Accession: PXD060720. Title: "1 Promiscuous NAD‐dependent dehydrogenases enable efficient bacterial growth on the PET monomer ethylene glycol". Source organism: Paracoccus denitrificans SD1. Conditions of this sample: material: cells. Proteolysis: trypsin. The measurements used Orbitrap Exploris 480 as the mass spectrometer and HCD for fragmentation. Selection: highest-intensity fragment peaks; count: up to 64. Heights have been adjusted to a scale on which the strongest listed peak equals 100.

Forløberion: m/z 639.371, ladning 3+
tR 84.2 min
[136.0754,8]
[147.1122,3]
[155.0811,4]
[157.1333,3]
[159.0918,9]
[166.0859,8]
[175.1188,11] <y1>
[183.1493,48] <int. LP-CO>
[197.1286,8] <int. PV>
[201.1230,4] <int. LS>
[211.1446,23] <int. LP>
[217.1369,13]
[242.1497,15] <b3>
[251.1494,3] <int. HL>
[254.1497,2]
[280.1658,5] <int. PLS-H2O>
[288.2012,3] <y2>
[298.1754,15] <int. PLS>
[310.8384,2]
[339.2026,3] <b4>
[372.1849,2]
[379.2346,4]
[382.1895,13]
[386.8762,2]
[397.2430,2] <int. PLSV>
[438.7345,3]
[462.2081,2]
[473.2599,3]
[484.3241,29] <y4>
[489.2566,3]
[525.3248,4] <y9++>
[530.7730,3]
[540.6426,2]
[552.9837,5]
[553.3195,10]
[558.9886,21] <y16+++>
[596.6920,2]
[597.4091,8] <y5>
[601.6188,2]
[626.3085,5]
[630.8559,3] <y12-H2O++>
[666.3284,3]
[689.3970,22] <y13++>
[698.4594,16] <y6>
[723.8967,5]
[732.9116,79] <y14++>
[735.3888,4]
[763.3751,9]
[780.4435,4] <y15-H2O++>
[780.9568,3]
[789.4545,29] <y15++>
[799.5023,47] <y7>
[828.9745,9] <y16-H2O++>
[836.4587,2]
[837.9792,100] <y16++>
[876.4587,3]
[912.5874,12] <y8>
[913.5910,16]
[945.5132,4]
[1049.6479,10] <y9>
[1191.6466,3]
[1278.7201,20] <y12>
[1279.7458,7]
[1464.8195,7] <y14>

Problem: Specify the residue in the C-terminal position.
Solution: R, that is, arginine.

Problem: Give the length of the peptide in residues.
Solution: It has 19 residues.

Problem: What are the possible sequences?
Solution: GALPLSVGGDHLTTLPVLR, 99%